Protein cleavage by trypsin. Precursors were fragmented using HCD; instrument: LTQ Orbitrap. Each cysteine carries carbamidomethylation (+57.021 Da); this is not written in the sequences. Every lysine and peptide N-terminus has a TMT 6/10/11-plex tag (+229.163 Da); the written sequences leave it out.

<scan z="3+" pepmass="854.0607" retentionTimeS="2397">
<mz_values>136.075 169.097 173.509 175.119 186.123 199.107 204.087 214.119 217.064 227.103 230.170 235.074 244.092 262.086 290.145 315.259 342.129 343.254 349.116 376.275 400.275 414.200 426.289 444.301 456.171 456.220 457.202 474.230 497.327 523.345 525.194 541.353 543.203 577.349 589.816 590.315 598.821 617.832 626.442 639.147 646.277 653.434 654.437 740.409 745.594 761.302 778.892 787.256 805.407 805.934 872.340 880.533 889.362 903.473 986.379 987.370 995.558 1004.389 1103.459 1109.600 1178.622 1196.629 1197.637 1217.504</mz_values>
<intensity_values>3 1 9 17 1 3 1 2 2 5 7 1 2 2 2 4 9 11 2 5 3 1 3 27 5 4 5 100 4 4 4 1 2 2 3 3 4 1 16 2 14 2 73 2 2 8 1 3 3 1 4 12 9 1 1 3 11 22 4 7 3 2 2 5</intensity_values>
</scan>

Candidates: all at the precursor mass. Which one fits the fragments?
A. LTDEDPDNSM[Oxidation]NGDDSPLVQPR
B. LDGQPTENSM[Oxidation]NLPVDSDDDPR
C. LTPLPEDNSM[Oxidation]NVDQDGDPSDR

LTPLPEDNSM[Oxidation]NVDQDGDPSDR, choice C.

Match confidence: 0.99
Annotated peaks:
- 175.12: y1
- 186.12: NV-CO internal
- 199.11: TP internal
- 214.12: NV internal
- 217.06: SM[Oxidation]-H2O internal
- 227.10: PE internal
- 230.17: cleaved tag
- 235.07: SM[Oxidation] internal
- 244.09: DQ internal
- 262.09: M[Oxidation]N internal
- 290.15: y2
- 315.26: a1
- 342.13: PED internal
- 343.25: b1
- 349.12: NSM[Oxidation] internal
- 426.29: b2-H2O
- 444.30: b2
- 456.17: PEDN internal
- 456.22: y4-H2O
- 457.20: y4-NH3
- 474.23: y4
- 523.35: b3-H2O
- 541.35: b3
- 543.20: PEDNS internal
- 626.44: a4
- 646.28: y6
- 654.44: b4
- 761.30: y7
- 872.34: y8-NH3
- 880.53: b6
- 889.36: y8
- 986.38: y9-H2O
- 987.37: y9-NH3
- 995.56: b7
- 1004.39: y9
- 1103.46: y10
- 1109.60: b8
- 1178.62: b9-H2O
- 1196.63: b9
- 1197.64: b9 13C
- 1217.50: y11